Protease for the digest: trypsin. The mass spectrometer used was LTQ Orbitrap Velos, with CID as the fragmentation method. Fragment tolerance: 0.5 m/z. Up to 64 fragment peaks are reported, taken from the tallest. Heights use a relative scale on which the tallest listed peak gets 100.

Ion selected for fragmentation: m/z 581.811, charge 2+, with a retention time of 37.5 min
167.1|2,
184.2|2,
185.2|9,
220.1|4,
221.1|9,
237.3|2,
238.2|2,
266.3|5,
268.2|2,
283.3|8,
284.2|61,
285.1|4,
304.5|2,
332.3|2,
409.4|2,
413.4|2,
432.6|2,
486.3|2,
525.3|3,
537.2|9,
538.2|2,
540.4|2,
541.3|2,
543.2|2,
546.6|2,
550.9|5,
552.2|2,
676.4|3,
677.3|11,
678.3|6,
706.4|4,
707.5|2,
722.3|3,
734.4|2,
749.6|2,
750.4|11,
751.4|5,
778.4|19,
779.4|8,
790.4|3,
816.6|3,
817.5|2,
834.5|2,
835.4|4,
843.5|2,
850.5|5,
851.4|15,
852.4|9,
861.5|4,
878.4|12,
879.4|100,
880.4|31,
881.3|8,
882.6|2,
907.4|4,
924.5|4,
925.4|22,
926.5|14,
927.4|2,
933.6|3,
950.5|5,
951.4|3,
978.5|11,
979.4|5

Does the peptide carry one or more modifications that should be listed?
Yes. To report: a heavy SILAC label on R2 and a heavy SILAC label on R9.

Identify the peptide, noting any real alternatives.
AR[+10.0083]FTTYEVR[+10.0083]
Probability correct: 99%
Next best: none

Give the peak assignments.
[(167.1, "y1-H2O"), (185.2, "y1"), (220.1, "b2-H2O"), (221.1, "b2-NH3"), (238.2, "b2"), (284.2, "y2"), (486.3, "b4"), (537.2, "y8-H2O(2+)"), (677.3, "y5"), (678.3, "y5+i"), (750.4, "b6"), (751.4, "b6+i"), (778.4, "y6"), (779.4, "y6+i"), (851.4, "a7"), (861.5, "b7-H2O"), (879.4, "b7"), (880.4, "b7+i"), (907.4, "y7-H2O"), (925.4, "y7"), (926.5, "y7+i"), (950.5, "a8"), (978.5, "b8"), (979.4, "b8+i")]

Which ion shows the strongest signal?
mz=879.4; ion=b7; description=the first 7 residues (ARFTTYE), charge 1+

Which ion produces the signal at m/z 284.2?
The ion y2 accounts for m/z 284.2: the last 2 residues (VR), charge 1+.

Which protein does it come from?
Sorting nexin-12 (SNX12, Q9UMY4), residues 45 to 53.